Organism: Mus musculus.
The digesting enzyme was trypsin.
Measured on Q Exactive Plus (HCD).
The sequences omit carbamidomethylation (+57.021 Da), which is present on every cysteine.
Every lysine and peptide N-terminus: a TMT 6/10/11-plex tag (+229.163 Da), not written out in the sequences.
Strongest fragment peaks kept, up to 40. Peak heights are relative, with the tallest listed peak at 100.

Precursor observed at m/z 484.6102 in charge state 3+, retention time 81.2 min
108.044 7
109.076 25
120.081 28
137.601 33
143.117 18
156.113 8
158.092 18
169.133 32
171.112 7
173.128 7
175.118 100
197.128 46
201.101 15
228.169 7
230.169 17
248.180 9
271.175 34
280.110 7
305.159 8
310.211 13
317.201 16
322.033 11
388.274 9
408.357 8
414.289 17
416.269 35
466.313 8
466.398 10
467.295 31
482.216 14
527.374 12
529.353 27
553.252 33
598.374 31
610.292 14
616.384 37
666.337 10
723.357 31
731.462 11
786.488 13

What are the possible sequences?
SVLSLGLACFR
How sure: confident, 99%
Other contenders: none

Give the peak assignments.
120.081 -> immonium F | 143.117 -> int. LG-CO | 158.092 -> y1-NH3 | 171.112 -> int. LG | 175.118 -> y1 | 230.169 -> cleaved tag | 305.159 -> y2-NH3 | 317.201 -> b1 | 388.274 -> a2 | 416.269 -> b2 | 482.216 -> y3 | 529.353 -> b3 | 553.252 -> y4 | 598.374 -> b4-H2O | 616.384 -> b4 | 666.337 -> y5 | 723.357 -> y6 | 786.488 -> b6

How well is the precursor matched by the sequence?
The error is -5.6 ppm relative to the theoretical m/z of 484.6129.

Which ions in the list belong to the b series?
b1, b2, b3, b4 and b6.

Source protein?
Target of EGR1 protein 1 (Toe1, Q9D2E2), residues 96 to 106.

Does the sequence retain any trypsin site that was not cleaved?
Zero.